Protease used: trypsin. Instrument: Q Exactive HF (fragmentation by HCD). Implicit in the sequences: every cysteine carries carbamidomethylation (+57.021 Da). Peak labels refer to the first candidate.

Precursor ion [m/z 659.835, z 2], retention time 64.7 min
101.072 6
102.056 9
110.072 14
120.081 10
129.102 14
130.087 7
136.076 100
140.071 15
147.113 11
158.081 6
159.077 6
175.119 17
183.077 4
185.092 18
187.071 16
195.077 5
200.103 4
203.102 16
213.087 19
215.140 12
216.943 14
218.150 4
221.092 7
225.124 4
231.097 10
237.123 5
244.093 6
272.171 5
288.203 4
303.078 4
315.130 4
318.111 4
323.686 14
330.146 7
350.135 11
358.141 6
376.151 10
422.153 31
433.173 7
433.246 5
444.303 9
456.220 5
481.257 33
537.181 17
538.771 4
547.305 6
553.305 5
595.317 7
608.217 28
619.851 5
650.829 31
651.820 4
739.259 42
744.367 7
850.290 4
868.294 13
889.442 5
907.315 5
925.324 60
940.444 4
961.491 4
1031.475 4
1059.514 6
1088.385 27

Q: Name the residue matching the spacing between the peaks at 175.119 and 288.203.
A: A residue mass of 113.084, that of leucine or isoleucine (L/I), matches the observed gap of 113.084.

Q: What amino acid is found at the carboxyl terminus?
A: Arginine [R].

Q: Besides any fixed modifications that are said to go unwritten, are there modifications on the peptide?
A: Yes. What should be reported: deamidation on N6.

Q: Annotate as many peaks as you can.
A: y1 +R (175.12) | y2 +L (288.20) | y3 +R (444.30) | y5(2+) +SD (323.69) | y8(2+) +SLN[Deamidated] (481.26) | y9(2+) +D (538.77) | y10(2+) +L (595.32) | b9 (1031.48) | y6-NH3 (744.37) | y9-NH3 (1059.51) | b2-H2O (225.12) | a1 (102.06) | a2 (215.14) | precursor-H2O(2+) (650.83)

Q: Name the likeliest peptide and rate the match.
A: ELDSLN[Deamidated]SDRLR [secure, 98%]

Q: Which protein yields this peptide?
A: D-beta-hydroxybutyrate dehydrogenase, mitochondrial (BDH1, Q02338), residues 98 to 108.

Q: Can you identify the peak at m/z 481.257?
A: m/z 481.257 corresponds to y8(2+), i.e. the last 8 residues (SLNSDRLR), charge 2+.

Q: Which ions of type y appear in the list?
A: y1, y2, y3, y5, y8, y9 and y10.